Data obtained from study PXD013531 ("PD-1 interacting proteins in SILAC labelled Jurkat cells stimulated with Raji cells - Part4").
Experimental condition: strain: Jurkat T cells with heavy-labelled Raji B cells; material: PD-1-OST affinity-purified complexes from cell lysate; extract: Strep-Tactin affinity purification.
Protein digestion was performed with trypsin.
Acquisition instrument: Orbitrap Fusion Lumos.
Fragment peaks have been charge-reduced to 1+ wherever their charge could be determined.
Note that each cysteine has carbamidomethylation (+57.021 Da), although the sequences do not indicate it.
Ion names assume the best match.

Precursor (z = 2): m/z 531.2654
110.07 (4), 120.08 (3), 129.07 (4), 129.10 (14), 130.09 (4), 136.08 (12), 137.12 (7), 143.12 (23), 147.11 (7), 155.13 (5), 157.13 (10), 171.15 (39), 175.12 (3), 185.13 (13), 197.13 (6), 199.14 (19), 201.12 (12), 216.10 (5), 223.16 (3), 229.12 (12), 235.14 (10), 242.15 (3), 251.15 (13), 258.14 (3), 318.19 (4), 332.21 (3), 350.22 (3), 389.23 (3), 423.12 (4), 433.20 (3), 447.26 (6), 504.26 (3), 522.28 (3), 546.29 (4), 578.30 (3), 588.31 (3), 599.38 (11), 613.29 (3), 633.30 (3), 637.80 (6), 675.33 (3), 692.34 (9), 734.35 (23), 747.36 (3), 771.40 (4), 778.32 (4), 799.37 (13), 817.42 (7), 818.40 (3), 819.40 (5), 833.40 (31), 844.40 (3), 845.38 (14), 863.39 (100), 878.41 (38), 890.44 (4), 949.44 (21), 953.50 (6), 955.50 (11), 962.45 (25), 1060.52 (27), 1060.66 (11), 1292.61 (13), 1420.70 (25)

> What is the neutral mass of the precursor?
1060.516 Da, where the mass equals 2 times (m/z − 1.00728).

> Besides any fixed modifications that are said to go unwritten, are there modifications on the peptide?
Yes, it has a heavy SILAC label on K9.

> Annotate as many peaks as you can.
155.13 y(1), 318.19 y(2), 389.23 y(3), 504.26 y(4), 633.30 y(5), 734.35 y(6), 863.39 y(7), 962.45 y(8), 199.14 b(2), 137.12 y(1)-H2O, 845.38 y(7)-H2O, 171.15 a(2), 136.08 Imm-Y

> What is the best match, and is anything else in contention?
VVETEDAYK(+8.01)
Estimated probability: 99%